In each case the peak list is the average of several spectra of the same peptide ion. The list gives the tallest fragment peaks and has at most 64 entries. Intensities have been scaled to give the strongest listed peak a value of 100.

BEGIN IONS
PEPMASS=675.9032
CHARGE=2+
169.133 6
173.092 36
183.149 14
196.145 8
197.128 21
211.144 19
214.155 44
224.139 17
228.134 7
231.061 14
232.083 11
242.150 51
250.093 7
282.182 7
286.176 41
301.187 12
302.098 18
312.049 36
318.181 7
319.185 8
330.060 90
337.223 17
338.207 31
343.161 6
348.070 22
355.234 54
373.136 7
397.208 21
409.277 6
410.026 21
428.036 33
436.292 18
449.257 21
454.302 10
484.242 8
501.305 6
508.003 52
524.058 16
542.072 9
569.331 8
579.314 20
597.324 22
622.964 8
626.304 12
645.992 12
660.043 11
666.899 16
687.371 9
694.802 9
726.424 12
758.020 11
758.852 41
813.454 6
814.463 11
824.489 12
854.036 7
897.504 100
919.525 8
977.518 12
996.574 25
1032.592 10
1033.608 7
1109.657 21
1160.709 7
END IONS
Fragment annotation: 173.092 (y2) | 301.187 (y3) | 501.305 (y5) | 687.371 (y7) | 897.504 (y9) | 449.257 (y9^2) | 996.574 (y10) | 1109.657 (y11) | 242.150 (b2) | 355.234 (b3) | 454.302 (b4) | 224.139 (b2-H2O) | 337.223 (b3-H2O) | 338.207 (b3-NH3) | 436.292 (b4-H2O) | 919.525 (b9-H2O) | 1160.709 (b11-H2O) | 214.155 (a2) | 666.899 (prec-H2O^2) | 169.133 (int VP-CO) | 183.149 (int PL-CO) | 197.128 (int VP) | 211.144 (int PL) | 282.182 (int PLA) | 397.208 (int PLAD) | 484.242 (int PLADS) | 597.324 (int PLADSL)
Peptide call: QLIVPLADSLKPG - 99%
Formula: C62H107N15O18 | Calculated monoisotopic mass: 1349.7919 Da | Matched intensity: 50% | Cleavages seen: 7 of 12

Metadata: Taxonomy: Escherichia coli. Method used for fragmentation: HCD.